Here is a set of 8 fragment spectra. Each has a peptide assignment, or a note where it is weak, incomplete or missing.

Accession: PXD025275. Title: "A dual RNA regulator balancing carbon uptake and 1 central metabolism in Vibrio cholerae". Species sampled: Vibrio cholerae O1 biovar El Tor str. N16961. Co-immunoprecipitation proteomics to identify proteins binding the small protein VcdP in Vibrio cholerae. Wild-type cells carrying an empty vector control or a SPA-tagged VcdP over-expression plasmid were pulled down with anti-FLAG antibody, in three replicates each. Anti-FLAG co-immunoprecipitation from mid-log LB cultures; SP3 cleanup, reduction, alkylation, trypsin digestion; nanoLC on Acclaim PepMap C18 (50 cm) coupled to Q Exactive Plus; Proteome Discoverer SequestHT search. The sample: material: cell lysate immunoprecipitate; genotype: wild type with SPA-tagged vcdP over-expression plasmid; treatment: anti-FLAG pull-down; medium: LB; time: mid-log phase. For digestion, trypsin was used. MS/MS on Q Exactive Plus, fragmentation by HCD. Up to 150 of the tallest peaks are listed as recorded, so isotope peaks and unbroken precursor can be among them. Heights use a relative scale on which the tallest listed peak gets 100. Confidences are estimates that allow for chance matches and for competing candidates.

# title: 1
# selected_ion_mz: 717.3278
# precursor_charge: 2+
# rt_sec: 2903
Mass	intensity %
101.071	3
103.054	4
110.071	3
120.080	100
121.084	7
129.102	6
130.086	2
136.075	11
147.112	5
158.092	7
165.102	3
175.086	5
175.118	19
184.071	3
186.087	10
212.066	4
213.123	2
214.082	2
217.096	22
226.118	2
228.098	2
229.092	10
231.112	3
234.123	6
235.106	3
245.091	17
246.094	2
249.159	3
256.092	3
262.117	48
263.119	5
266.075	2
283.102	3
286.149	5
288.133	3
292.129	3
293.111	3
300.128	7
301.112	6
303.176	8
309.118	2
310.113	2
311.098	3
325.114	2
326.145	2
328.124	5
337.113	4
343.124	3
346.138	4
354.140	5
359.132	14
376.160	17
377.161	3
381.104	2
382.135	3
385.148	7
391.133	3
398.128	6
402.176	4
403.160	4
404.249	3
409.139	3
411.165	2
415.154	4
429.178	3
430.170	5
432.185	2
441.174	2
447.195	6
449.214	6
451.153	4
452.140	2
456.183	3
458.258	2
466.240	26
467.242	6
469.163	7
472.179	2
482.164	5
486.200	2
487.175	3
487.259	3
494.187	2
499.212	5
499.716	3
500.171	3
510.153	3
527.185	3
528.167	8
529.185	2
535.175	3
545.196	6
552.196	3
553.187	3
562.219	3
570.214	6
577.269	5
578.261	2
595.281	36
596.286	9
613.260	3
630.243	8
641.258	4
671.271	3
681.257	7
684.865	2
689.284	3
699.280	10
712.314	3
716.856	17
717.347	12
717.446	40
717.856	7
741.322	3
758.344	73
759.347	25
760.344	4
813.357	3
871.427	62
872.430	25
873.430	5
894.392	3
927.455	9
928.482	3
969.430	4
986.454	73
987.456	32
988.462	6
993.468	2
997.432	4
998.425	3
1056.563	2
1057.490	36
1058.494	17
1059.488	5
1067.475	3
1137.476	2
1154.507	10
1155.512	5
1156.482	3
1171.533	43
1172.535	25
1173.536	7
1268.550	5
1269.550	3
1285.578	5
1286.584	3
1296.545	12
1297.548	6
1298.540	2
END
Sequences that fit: {"FNNADLYEYQR via the M+1 peak": "almost certain, 99%"}
Interpreted peaks:
ion	m/z
immonium Q	101.071
immonium F	120.080
immonium F isotope	121.084
immonium Y	136.075
y1-NH3	158.092
y1	175.118
int(NA)	186.087
int(NN)	229.092
a2	234.123
b2-NH3	245.091
b2-NH3 isotope	246.094
b2	262.117
b2 isotope	263.119
y2-NH3	286.149
int(YQ)	292.129
int(YE)	293.111
int(NNA)	300.128
int(NAD)	301.112
y2	303.176
b3-NH3	359.132
b3	376.160
b3 isotope	377.161
int(NNAD)	415.154
b4-NH3	430.170
b4	447.195
y3-NH3	449.214
y3	466.240
y3 isotope	467.242
b5-NH3	545.196
b5	562.219
y4-H2O	577.269
y4	595.281
y4 isotope	596.286
y5-NH3	741.322
y5	758.344
y5 isotope	759.347
y5 2nd isotope	760.344
y6	871.427
y6 isotope	872.430
y6 2nd isotope	873.430
y7-NH3	969.430
y7	986.454
y7 isotope	987.456
y7 2nd isotope	988.462
y8	1057.490
y8 isotope	1058.494
y8 2nd isotope	1059.488
y9-NH3	1154.507
y9-NH3 isotope	1155.512
y9	1171.533
y9 isotope	1172.535
y9 2nd isotope	1173.536
y10-NH3	1268.550
y10-NH3 isotope	1269.550
y10	1285.578
y10 isotope	1286.584

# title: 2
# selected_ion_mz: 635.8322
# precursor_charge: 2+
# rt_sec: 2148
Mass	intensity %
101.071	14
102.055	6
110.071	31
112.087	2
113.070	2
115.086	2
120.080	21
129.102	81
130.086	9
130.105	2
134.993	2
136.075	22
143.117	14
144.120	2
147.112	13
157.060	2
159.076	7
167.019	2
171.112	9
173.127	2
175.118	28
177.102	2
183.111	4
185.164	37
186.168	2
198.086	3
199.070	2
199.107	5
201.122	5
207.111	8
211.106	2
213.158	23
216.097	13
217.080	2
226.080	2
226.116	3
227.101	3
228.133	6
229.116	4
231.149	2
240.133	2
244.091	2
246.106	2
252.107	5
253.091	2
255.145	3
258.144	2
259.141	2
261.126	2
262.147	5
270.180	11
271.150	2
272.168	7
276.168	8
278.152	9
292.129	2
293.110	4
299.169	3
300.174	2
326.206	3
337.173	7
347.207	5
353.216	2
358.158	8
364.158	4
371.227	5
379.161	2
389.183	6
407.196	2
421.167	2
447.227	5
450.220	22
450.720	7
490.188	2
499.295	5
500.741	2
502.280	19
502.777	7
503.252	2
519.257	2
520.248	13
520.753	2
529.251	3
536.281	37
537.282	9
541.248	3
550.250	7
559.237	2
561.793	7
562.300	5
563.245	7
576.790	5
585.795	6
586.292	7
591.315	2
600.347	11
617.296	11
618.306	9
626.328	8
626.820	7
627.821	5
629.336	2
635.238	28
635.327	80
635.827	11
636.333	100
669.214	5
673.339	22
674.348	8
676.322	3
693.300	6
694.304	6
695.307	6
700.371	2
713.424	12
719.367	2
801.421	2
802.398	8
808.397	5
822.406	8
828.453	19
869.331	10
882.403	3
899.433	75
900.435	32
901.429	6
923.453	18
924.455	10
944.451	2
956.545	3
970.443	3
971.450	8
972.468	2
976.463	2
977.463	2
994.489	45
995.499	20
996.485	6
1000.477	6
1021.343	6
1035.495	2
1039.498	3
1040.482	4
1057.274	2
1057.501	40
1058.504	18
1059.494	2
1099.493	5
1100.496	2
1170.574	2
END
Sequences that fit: {"VLGTPEHPYTR via the M+1 peak": "almost certain, 99%"}
Interpreted peaks:
ion	m/z
immonium E	102.055
immonium H	110.071
immonium R-NH3	112.087
immonium Y	136.075
int(LG-CO)	143.117
int(LG-CO) isotope	144.120
int(GT)	159.076
int(LG)	171.112
y1	175.118
a2	185.164
a2 isotope	186.168
int(TP)	199.107
b2	213.158
int(PE)	227.101
y2-NH3	259.141
b3	270.180
y2	276.168
y5++	337.173
b4-H2O	353.216
int(PEH)	364.158
b4	371.227
y7++	450.220
y7++ isotope	450.720
y8++	500.741
y4-NH3	519.257
y9-H2O++	520.248
y9-H2O++ isotope	520.753
y9++	529.251
y4	536.281
y4 isotope	537.282
y10-H2O++	576.790
y10++	585.795
y10++ isotope	586.292
precursor-H2O++	626.328
precursor-NH3++	626.820
precursor++	635.327
precursor++ isotope	635.827
y5	673.339
y5 isotope	674.348
y7-NH3	882.403
y7	899.433
y7 isotope	900.435
b9	994.489
b9 isotope	995.499
y8	1000.477
y9-H2O	1039.498
y9-NH3	1040.482
y9	1057.501
y9 isotope	1058.504
y10	1170.574

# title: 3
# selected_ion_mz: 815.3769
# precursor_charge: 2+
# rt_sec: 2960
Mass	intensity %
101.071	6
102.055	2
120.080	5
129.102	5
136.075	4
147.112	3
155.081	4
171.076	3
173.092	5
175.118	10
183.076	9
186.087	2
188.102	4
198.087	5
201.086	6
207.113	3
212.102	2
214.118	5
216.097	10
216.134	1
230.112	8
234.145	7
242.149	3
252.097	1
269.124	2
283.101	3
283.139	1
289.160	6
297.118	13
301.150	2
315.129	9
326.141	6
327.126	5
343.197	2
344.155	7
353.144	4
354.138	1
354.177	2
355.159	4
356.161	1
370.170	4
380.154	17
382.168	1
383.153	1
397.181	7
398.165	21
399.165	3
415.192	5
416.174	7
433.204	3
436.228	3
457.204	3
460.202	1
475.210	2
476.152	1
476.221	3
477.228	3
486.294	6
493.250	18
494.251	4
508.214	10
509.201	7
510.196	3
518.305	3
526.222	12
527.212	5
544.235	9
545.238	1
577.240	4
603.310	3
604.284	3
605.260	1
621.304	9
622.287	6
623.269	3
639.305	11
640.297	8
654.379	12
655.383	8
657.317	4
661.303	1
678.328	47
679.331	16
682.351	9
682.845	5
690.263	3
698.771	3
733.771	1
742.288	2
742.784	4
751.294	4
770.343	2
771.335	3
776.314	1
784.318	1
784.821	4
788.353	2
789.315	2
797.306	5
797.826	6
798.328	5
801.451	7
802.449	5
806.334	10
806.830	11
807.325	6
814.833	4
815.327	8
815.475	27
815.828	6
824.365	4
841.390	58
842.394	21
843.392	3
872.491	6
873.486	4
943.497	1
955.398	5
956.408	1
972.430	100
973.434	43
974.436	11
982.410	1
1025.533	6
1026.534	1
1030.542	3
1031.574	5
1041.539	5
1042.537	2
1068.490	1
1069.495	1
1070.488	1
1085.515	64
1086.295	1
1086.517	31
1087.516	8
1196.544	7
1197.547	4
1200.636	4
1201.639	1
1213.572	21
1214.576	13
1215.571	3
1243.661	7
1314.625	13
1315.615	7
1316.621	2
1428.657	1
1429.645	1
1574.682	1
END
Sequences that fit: {"EANTQIMYGQGFNR via the M+1 peak": "almost certain, 99%"}
Interpreted peaks:
ion	m/z
immonium Q	101.071
a1	102.055
immonium F	120.080
immonium Y	136.075
a2	173.092
y1	175.118
b2-H2O	183.076
int(AN)	186.087
int(NT-CO)	188.102
int(NT-H2O)	198.087
b2	201.086
int(TQ-H2O)	212.102
int(NT)	216.097
int(TQ)	230.112
int(QI)	242.149
y2	289.160
b3-H2O	297.118
b3	315.129
int(TQI)	343.197
int(NTQ)	344.155
b4-H2O	398.165
b4-H2O isotope	399.165
int(ANTQ)	415.192
b4	416.174
y3	436.228
y4-NH3	476.221
y4	493.250
y4 isotope	494.251
b5-H2O	526.222
b5-NH3	527.212
b5	544.235
b5 isotope	545.238
y5-NH3	604.284
y5	621.304
b6-H2O	639.305
b6-NH3	640.297
b6	657.317
y6-NH3	661.303
y6	678.328
y6 isotope	679.331
b7-H2O	770.343
b7-NH3	771.335
b7	788.353
y7-NH3	824.365
y7	841.390
y7 isotope	842.394
y7 2nd isotope	843.392
y8-NH3	955.398
y8-NH3 isotope	956.408
y8	972.430
y8 isotope	973.434
y8 2nd isotope	974.436
y9-NH3	1068.490
y9-NH3 isotope	1069.495
y9	1085.515
y9 isotope	1086.517
y9 2nd isotope	1087.516
y10-NH3	1196.544
y10-NH3 isotope	1197.547
y10	1213.572
y10 isotope	1214.576
y10 2nd isotope	1215.571
y11	1314.625
y12	1428.657

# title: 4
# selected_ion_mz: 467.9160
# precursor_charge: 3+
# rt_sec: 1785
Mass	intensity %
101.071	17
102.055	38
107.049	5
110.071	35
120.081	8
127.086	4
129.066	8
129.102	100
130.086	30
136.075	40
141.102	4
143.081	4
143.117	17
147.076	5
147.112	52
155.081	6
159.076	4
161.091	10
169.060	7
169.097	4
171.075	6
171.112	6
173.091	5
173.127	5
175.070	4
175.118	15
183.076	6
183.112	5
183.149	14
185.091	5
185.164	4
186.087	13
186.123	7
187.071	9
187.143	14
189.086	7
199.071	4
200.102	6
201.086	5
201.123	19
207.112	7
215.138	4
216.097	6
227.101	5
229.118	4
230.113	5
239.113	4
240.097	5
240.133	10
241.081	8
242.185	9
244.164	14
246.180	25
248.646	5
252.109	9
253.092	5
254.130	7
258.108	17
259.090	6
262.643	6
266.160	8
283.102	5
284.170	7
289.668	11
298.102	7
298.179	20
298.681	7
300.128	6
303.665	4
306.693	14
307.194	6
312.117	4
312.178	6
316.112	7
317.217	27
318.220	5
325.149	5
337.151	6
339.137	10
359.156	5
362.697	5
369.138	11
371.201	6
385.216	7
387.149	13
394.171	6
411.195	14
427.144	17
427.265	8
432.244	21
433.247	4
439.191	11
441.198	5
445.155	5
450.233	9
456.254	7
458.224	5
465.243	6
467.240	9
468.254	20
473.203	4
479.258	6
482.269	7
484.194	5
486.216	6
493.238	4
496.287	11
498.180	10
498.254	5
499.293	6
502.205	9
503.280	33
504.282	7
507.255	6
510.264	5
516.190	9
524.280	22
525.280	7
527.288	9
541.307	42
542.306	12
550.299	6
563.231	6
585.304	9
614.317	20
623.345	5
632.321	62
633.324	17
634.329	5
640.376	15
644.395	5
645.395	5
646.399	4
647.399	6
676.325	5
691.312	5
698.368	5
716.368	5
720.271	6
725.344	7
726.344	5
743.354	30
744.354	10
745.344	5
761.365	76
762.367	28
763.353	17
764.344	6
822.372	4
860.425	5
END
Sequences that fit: {"IKGQNVEEADAVK via the M+1 peak": "almost certain, 99%"}
Interpreted peaks:
ion	m/z
immonium Q	101.071
immonium E	102.055
y1-H2O	129.102
y1-NH3	130.086
b3-H2O++	141.102
y1	147.112
b2	242.185
y2	246.180
int(ADA)	258.108
b5-NH3++	262.643
int(EAD-H2O)	298.102
int(GQN)	300.128
b6-NH3++	312.178
int(EAD)	316.112
y3	317.217
y3 isotope	318.220
b7++	385.216
int(EADA)	387.149
b4	427.265
y4	432.244
y4 isotope	433.247
int(EEAD)	445.155
y5	503.280
y5 isotope	504.282
b5-NH3	524.280
b5-NH3 isotope	525.280
b5	541.307
b5 isotope	542.306
y6-H2O	614.317
b6-NH3	623.345
y6	632.321
y6 isotope	633.324
y6 2nd isotope	634.329
b6	640.376
y7-H2O	743.354
y7-H2O isotope	744.354
y7	761.365
y7 isotope	762.367
y8	860.425

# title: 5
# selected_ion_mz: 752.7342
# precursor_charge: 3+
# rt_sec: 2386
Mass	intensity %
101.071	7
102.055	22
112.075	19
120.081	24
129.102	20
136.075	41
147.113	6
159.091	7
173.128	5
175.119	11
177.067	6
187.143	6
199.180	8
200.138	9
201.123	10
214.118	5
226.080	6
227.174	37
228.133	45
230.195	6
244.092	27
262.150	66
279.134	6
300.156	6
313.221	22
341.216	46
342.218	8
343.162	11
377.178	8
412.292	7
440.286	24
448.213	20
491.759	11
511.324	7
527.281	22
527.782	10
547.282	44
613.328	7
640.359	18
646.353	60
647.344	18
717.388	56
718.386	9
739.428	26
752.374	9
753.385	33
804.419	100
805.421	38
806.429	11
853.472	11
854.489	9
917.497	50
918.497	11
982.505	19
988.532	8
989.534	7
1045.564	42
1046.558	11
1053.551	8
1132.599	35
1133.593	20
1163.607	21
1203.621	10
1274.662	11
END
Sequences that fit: {"[Formyl]-KAIVAEVNEAASGALSAVVADSR": "about even, 50%", "K[Formyl]AIVAEVNEAASGALSAVVADSR": "less likely, 30%"}
Interpreted peaks (top candidate):
ion	m/z
immonium E	102.055
a1	129.102
int(LS-CO)	173.128
y1	175.119
a2	200.138
int(LS)	201.123
int(VN)	214.118
int(NE-H2O)	226.080
b2	228.133
int(NE)	244.092
y2	262.150
int(VAE)	300.156
a3	313.221
b3	341.216
b3 isotope	342.218
int(EVN)	343.162
y3	377.178
a4	412.292
b4	440.286
y4	448.213
b9++	491.759
b5	511.324
b10++	527.281
b10++ isotope	527.782
y5	547.282
b6	640.359
y6	646.353
y7	717.388
y7 isotope	718.386
b7	739.428
y8	804.419
y8 isotope	805.421
y8 2nd isotope	806.429
b8	853.472
y9	917.497
y9 isotope	918.497
b9	982.505
y10	988.532
y10 isotope	989.534
y11	1045.564
y11 isotope	1046.558
b10	1053.551
y12	1132.599
y12 isotope	1133.593
y13	1203.621
y14	1274.662

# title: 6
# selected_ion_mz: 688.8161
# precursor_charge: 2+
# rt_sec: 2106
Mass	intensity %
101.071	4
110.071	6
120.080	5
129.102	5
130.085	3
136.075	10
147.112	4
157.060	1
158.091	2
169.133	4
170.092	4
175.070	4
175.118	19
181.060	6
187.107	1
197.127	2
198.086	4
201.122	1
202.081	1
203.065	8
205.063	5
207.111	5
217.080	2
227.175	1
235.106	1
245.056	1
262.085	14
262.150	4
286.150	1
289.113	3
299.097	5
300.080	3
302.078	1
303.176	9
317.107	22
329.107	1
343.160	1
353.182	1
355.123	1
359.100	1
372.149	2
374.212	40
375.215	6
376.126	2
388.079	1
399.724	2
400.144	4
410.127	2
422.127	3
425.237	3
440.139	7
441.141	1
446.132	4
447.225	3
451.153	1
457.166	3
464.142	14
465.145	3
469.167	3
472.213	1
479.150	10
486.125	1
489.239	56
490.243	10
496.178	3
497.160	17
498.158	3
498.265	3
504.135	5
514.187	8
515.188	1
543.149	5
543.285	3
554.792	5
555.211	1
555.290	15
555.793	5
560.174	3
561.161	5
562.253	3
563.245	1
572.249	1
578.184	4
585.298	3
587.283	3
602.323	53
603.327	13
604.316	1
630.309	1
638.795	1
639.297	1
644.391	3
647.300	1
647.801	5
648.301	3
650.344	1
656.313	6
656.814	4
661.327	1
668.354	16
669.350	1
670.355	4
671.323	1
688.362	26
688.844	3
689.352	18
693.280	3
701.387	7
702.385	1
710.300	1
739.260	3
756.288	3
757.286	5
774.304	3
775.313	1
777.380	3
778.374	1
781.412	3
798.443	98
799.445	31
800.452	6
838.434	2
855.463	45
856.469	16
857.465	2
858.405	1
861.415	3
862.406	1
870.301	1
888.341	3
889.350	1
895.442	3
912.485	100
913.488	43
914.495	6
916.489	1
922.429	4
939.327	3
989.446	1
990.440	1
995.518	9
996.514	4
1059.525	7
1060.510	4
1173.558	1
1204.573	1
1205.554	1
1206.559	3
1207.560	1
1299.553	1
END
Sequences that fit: {"SDNM[Oxidation]GGPVIDAQR via the M+1 peak": "almost certain, 99%"}
Interpreted peaks:
ion	m/z
immonium Q	101.071
y1-NH3	158.091
int(PV-CO)	169.133
a2	175.070
y1	175.118
int(PV)	197.127
b2	203.065
int(M[Oxidation]G)	205.063
int(NM[Oxidation])	262.085
y2-NH3	286.150
a3	289.113
b3-H2O	299.097
b3-NH3	300.080
y2	303.176
b3	317.107
y3	374.212
y3 isotope	375.215
int(NM[Oxidation]GG)	376.126
y7++	399.724
b4-CH4SO	400.144
int(PVID)	425.237
b4-H2O	446.132
b5-CH4SO	457.166
b4	464.142
b4 isotope	465.145
y4-NH3	472.213
y4	489.239
y4 isotope	490.243
b5-NH3	504.135
b6-CH4SO	514.187
b6-CH4SO isotope	515.188
y11-CH4SO++	555.290
y11-CH4SO++ isotope	555.793
b6-H2O	560.174
b6-NH3	561.161
b6	578.184
y5-NH3	585.298
y11++	587.283
y5	602.323
y5 isotope	603.327
precursor-CH4SO++	656.313
precursor-CH4SO++ isotope	656.814
y6	701.387
y6 isotope	702.385
b8-H2O	756.288
b8-H2O isotope	757.286
b8	774.304
b8 isotope	775.313
y7-NH3	781.412
y7	798.443
y7 isotope	799.445
y7 2nd isotope	800.452
y8-NH3	838.434
y8	855.463
y8 isotope	856.469
y8 2nd isotope	857.465
y9	912.485
y9 isotope	913.488
y9 2nd isotope	914.495
y10-CH4SO	995.518
y10-CH4SO isotope	996.514
y10	1059.525
y11	1173.558

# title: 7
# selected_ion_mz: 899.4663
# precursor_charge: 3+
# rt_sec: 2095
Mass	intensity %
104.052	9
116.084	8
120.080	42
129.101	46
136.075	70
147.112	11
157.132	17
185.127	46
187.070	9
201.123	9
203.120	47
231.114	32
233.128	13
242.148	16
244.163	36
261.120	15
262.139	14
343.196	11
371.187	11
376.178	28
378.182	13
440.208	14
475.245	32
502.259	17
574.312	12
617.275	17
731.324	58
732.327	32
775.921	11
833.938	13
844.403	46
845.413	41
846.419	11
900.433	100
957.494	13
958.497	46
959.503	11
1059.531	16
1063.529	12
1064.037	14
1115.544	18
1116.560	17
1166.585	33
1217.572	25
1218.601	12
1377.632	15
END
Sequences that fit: {"IAGESLDVM[Oxidation]VN[Deamidated]GTLIAHGEVVVVNDK": "highly likely, 90%"}
Interpreted peaks:
ion	m/z
immonium M	104.052
y1-H2O	129.101
y1	147.112
a2	157.132
b2	185.127
b3	242.148
y2	262.139
a4	343.196
b4	371.187
y3	376.178
b5-H2O	440.208
y4	475.245
y5	574.312
y15++	775.921
y9	958.497
y9 isotope	959.503
y20++	1063.529
y20++ isotope	1064.037
y11	1166.585

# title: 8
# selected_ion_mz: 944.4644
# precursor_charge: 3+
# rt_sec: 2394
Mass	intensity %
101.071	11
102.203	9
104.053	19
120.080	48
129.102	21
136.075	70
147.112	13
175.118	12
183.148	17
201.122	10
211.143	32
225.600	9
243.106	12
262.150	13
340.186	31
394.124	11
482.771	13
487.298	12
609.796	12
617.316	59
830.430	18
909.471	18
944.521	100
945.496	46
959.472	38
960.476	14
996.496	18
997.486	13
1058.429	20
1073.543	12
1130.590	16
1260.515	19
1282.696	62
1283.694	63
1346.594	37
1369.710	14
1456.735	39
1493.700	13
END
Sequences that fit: {"GEDRAEEAAEMAISSPLLEDIDLAGAR via the M+2 peak": "highly likely, 90%"}
Interpreted peaks:
ion	m/z
immonium M	104.053
y1	175.118
y5	487.298
y8	830.430
y9	959.472
y9 isotope	960.476
b10	1058.429
b12	1260.515
y12	1282.696
y12 isotope	1283.694
y13	1369.710
y14	1456.735